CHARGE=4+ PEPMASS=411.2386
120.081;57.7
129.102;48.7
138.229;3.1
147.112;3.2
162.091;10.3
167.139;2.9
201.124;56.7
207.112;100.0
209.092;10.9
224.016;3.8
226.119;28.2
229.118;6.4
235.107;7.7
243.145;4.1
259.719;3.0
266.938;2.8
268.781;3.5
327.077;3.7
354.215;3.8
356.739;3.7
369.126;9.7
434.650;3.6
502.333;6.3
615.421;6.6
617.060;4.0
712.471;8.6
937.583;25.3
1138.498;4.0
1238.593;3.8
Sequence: SFDINKPGAPIKQVK
Confidence: highly likely, 90%
Formula: C75H124N20O21; Monoisotopic mass: 1640.9250 Da; Mass error: +0.2 ppm; Intensity explained: 84%; Backbone bonds with an ion: 6 of 14; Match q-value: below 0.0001; Organism: Nitrososphaera viennensis; Order not shown by the fragments: S1-F2, D3-K6, P7-A9, K12-V14
Peak labels:
120.081;57.7 imm(F)
129.102;48.7 y1-H2O
138.229;3.1 ?
147.112;3.2 y1
162.091;10.3 ?
167.139;2.9 ?
201.124;56.7 int(DI-CO)
207.112;100.0 a2
209.092;10.9 ?
224.016;3.8 ?
226.119;28.2 int(PGA)
229.118;6.4 int(DI)
235.107;7.7 b2
243.145;4.1 int(NK)
259.719;3.0 ?
266.938;2.8 ?
268.781;3.5 ?
327.077;3.7 ?
354.215;3.8 int(KPGA)
356.739;3.7 y6²⁺
369.126;9.7 ?
434.650;3.6 ?
502.333;6.3 y4
615.421;6.6 y5
617.060;4.0 ?
712.471;8.6 y6
937.583;25.3 y9
1138.498;4.0 ?
1238.593;3.8 ?

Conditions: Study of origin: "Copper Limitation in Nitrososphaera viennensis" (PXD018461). The sample was sourced from Nitrososphaera viennensis EN76. Sample details: strain: EN76; material: cells; treatment: copper limitation (TETA chelator); time: 13 days; extract: TRIzol protein extract. The digestion used trypsin. Data acquired on Q Exactive Plus. Charge deconvolution was applied to those fragments whose charge was readable.